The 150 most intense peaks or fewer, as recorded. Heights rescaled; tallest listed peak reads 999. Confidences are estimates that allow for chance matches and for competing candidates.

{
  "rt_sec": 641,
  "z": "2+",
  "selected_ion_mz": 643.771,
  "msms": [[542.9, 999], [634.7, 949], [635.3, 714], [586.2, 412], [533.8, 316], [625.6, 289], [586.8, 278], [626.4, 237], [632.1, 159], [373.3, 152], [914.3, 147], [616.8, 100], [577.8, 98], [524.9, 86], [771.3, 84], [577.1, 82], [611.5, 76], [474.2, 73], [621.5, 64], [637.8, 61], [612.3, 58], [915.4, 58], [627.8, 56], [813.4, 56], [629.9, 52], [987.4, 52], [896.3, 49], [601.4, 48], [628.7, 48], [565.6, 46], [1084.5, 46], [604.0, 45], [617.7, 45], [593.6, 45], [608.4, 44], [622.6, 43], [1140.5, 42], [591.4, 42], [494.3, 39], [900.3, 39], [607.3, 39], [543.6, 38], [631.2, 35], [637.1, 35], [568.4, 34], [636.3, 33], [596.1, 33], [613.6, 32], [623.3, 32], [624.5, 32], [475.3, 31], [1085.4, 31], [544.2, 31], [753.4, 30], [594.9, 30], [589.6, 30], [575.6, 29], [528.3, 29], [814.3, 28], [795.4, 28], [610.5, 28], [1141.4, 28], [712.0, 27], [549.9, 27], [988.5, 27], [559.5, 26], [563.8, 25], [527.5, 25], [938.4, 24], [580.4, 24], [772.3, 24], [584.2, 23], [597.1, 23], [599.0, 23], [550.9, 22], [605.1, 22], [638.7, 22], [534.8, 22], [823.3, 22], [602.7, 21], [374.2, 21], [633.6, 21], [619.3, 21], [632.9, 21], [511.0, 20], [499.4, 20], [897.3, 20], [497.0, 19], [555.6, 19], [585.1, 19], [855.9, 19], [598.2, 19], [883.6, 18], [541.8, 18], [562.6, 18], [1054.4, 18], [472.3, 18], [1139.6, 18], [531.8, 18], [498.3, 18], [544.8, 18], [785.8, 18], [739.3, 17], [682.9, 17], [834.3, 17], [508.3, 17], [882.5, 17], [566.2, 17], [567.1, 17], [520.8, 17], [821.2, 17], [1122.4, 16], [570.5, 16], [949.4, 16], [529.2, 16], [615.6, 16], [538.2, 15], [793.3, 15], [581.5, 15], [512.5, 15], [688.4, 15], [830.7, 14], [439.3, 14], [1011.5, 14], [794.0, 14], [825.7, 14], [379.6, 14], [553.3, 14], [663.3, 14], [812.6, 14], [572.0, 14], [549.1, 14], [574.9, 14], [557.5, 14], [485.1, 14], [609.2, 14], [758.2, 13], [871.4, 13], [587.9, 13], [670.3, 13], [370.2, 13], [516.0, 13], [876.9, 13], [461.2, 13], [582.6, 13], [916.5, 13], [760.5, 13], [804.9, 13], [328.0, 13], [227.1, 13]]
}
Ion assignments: 373.3 y3 +PEK, 474.2 y4 +T, 611.5 y5 +H, 771.3 y6 +C[Carbamidomethyl], 987.4 y8 +SE, 1084.5 y9 +P, 542.9 y9++, 586.2 y10++ +S, 813.4 b7, 914.3 b8 +T, 1140.5 b10 +PE, 753.4 y6-H2O, 533.8 y9-H2O++, 896.3 b8-H2O, 634.7 parent-H2O++, 374.2 y3 isotope, 475.3 y4 isotope, 772.3 y6 isotope, 814.3 b7 isotope, 897.3 b8-H2O isotope, 915.4 b8 isotope, 988.5 y8 isotope, 1085.4 y9 isotope, 1141.4 b10 isotope
Top candidate: DSPSEC[Carbamidomethyl]HTPEK
Probability correct: 99%
Formula: C51H79N15O22S | Calculated mass: 1285.5245 Da | Share of listed intensity explained: 44% | Cleavages seen: 8 of 10 | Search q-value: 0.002 | Cleavage: one end was not made by the enzyme | Stretches of unproven order: S4-E5, P9-E10

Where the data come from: The peptide ions were fragmented by CID; the mass spectrometer was Orbitrap Fusion ETD. Low-resolution MS/MS; allow 0.5 m/z on fragment masses. The peptides are synthetic standards.